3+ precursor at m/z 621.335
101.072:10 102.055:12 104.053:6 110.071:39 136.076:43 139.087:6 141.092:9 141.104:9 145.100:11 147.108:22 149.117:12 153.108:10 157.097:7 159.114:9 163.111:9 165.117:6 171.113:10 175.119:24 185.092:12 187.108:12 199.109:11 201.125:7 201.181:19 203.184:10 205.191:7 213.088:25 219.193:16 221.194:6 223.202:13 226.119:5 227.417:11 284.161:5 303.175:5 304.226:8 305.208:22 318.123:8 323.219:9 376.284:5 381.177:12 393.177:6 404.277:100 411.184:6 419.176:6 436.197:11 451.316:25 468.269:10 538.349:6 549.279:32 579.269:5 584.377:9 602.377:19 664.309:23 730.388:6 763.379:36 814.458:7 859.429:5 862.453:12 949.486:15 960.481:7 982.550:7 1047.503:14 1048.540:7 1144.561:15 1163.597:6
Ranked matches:
1) (+304.21)-VPTPDVSVVDLTC(+57.02)R - 0.99
Modifications: an iTRAQ 8-plex tag on the N-terminus and carbamidomethylation on C13
Calculated monoisotopic mass: 1860.9922 Da
Bonds covered: 10 of 13
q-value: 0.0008
Observed mass: 1860.983 Da
Order not shown by the fragments: P2-T3, P4-D5, T12-C13
Annotation:
b1	404.277
y6	763.379
y4	549.279
y1	175.119
y5	664.309
b3	602.377
y8	949.486
y7	862.453
y3	436.197
b3-H2O	584.377
y2-NH3	318.123
b5	814.458
b7-H2O	982.550
y9	1048.540
y3-NH3	419.176
int PTPD	411.184
a1	376.284

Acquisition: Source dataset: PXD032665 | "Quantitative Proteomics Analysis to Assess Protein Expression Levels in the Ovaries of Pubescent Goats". Sample species: Capra hircus. Recorded for this sample: strain: Anhui white goat; material: ovary; itraq mix: prepubertal and pubertal ovaries. Protease for the digest: trypsin. These spectra were measured on Q Exactive HF.